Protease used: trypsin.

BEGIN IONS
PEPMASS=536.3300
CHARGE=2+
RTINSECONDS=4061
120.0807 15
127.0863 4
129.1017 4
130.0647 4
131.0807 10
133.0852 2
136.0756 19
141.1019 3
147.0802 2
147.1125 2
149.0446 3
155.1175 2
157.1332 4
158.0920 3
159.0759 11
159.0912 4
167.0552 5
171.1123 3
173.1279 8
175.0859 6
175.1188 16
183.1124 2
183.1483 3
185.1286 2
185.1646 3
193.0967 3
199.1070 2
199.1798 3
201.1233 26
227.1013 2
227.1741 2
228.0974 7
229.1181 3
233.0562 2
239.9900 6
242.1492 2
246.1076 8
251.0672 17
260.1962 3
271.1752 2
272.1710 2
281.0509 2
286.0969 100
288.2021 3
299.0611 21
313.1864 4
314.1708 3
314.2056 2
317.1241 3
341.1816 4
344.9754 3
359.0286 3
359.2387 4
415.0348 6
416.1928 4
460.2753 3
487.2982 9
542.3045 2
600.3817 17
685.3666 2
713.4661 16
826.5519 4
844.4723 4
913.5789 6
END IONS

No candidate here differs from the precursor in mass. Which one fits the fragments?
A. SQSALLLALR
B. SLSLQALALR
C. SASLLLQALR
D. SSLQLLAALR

C fits best.

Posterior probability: 99%
Assignments: {"131.0807": "a2", "158.0920": "y1-17", "159.0759": "b2", "175.1188": "y1", "228.0974": "b3-18", "246.1076": "b3", "271.1752": "y2-17", "288.2021": "y2", "313.1864": "int LQA", "314.2056": "int SLL", "341.1816": "b4-18", "359.2387": "y3", "487.2982": "y4", "600.3817": "y5", "713.4661": "y6", "826.5519": "y7", "913.5789": "y8"}